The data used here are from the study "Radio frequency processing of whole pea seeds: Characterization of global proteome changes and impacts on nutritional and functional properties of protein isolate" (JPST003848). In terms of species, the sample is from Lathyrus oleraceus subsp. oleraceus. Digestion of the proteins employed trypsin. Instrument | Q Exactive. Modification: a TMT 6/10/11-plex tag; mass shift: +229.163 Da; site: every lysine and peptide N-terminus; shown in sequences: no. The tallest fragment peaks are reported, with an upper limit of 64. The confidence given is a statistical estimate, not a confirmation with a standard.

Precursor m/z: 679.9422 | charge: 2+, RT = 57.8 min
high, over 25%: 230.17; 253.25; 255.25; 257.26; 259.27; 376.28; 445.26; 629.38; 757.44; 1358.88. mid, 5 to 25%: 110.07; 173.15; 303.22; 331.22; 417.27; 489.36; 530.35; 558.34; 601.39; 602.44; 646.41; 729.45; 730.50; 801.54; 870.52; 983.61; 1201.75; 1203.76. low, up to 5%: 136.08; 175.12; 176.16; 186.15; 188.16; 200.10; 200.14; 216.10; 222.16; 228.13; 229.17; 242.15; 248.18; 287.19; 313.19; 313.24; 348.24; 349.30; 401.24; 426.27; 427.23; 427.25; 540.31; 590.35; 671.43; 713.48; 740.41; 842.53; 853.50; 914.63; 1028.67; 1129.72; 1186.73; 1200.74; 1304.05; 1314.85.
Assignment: TNLAQLIK - 0.99
Modified residues: only the fixed ones; Elemental formula: C56[13C]8H113N13[15N]2O16; Monoisotopic mass: 1357.8699 Da; Precursor mass error: -0.0 ppm; Matched intensity: 53%; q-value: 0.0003; Source protein: Glutathione reductase, cytosolic (Q43621); Precursor neutral mass: 1357.870 Da; Order not shown by the fragments: none
Peak annotations: y1 at 376.28; y2 at 489.36; y3 at 602.44; y4 at 730.50; y5 at 801.54; y6 at 914.63; y7 at 1028.67; b1 at 331.22; b2 at 445.26; b3 at 558.34; b4 at 629.38; b5 at 757.44; b6 at 870.52; b7 at 983.61; y4-NH3 at 713.48; b2-H2O at 427.25; b5-NH3 at 740.41; b6-NH3 at 853.50; a1 at 303.22; a2 at 417.27; a3 at 530.35; a4 at 601.39; a5 at 729.45; a6 at 842.53; parent-NH3^2+ at 671.43; parent at 1358.88; LAQ internal at 313.19; LAQL internal at 426.27; NLAQ internal at 427.23; intact tag at 230.17